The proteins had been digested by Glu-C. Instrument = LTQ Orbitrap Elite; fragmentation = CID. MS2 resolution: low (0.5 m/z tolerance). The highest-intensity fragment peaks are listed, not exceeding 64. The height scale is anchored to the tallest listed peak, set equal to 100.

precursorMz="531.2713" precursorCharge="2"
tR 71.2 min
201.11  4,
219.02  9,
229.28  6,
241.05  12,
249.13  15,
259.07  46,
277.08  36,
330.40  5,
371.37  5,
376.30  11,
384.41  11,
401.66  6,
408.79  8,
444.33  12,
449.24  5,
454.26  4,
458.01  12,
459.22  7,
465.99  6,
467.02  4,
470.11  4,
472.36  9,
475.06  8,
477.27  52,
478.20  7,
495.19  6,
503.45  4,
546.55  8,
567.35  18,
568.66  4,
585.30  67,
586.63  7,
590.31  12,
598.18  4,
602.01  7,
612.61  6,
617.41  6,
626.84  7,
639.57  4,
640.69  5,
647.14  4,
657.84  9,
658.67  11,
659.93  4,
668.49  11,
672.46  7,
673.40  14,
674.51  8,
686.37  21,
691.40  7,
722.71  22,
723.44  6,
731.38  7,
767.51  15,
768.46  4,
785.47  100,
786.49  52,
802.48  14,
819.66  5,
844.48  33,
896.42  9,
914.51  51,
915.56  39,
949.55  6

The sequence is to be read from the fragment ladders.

Precursor neutral mass is 1060.528 Da (m/z 531.2713, charge state 2+).

Start at 19.018 (water plus a proton) and follow the y series from the C-terminus:
y2 277.08: +258.06 = possibly E + E
y3 376.30: +99.22 = V
y4 477.27: +100.97 = T
y5 590.31: +113.04 = L/I
y6 691.40: +101.09 = T
Beyond the last y ion, up to the whole peptide (MH+): 370.14 = residues left unassigned

b series read N-terminus first; origin at a proton (1.007):
b(n) 472.36: +471.35 = residues left unassigned
b(n) 585.30: +112.94 = L/I
b(n) 686.37: +101.07 = T
b(n) 785.47: +99.10 = V
b(n) 914.51: +129.04 = E
Subtracting water and the last b ion from MH+: 129.01 = E

These steps get as far as [370.14]TLTVEE, leaving the gaps open. L = Leu or Ile.

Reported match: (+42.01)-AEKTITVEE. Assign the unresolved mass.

370.14 = (+42.01)-AEK (calculated 370.185)
The whole peptide comes to 1060.529 Da, against 1060.528 measured.

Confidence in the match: secure, 99%
Fragment ions: 259.07 -> y2-H2O, 277.08 -> y2, 376.30 -> y3, 454.26 -> b4-H2O, 458.01 -> b8++, 472.36 -> b4, 477.27 -> y4, 478.20 -> y4 13C, 567.35 -> b5-H2O, 585.30 -> b5, 590.31 -> y5, 673.40 -> y6-H2O, 674.51 -> y6-H2O 13C, 686.37 -> b6, 691.40 -> y6, 767.51 -> b7-H2O, 785.47 -> b7, 786.49 -> b7 13C, 802.48 -> y7-NH3, 896.42 -> b8-H2O, 914.51 -> b8